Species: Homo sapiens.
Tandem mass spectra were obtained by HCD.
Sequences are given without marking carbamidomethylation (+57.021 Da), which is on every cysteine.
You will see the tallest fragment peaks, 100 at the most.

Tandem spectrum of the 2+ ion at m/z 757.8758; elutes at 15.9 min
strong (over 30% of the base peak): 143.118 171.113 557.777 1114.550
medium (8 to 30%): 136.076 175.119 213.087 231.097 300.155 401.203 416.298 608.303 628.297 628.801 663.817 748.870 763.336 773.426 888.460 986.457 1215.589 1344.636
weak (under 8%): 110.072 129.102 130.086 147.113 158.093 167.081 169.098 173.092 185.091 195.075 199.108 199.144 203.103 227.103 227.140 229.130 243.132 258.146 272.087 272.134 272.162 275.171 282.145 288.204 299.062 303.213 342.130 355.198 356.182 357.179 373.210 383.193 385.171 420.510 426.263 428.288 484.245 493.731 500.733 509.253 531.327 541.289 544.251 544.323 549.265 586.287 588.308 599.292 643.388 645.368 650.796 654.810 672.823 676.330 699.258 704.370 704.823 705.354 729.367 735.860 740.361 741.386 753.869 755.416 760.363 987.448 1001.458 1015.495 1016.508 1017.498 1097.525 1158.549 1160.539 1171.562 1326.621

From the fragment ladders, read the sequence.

A neutral mass of 1513.737 Da follows from the precursor at m/z 757.8758 with charge 2+.

y fragments, read from the C-terminus, starting with one water and one proton (19.018):
y1 147.113: +128.095 = K
y2 303.213: +156.100 = R
y3 416.298: +113.085 = L/I
y4 531.327: +115.029 = D
y5 645.368: +114.041 = N
y6 773.426: +128.058 = Q
y7 888.460: +115.034 = D
y8 1017.498: +129.038 = E
y9 1114.550: +97.052 = P
y10 1215.589: +101.039 = T
y11 1344.636: +129.047 = E
Subtract the last y ion from the whole peptide (MH+): 170.11 = a gap consistent with A + V, or G + L/I

The b ladder begins at 1.007 (a proton) and is read from the N-terminus:
b2 171.113: +170.106 = a gap consistent with A + V, or G + L/I
b3 300.155: +129.042 = E
b4 401.203: +101.048 = T

Partial sequence: {170.106}ETPEDQNDLRK. I and L are not distinguished.

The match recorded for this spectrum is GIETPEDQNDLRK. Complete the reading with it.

170.106 = GI (calculated 170.106)
Peptide mass: 1513.737 Da (calculated).

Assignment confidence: 99%
Ions assigned:
  147.113 y1 +K
  303.213 y2 +R
  416.298 y3 +L
  531.327 y4 +D
  645.368 y5 +N
  773.426 y6 +Q
  888.460 y7 +D
  1017.498 y8 +E
  509.253 y8++
  1114.550 y9 +P
  557.777 y9++
  1215.589 y10 +T
  608.303 y10++
  1344.636 y11 +E
  672.823 y11++
  729.367 y12++ +I
  171.113 b2 +GI
  300.155 b3 +E
  401.203 b4 +T
  129.102 y1-H2O
  130.086 y1-NH3
  755.416 y6-H2O
  500.733 y8-NH3++
  1097.525 y9-NH3
  549.265 y9-NH3++
  599.292 y10-H2O++
  1326.621 y11-H2O
  663.817 y11-H2O++
  282.145 b3-H2O
  383.193 b4-H2O
  143.118 a2
  272.162 a3
  373.210 a4
  748.870 precursor-H2O++
  199.108 internal TP
  203.103 internal ET-CO
  213.087 internal ET-H2O
  227.103 internal PE
  231.097 internal ET
  243.132 internal IE
  342.130 internal PED
  699.258 internal PEDQND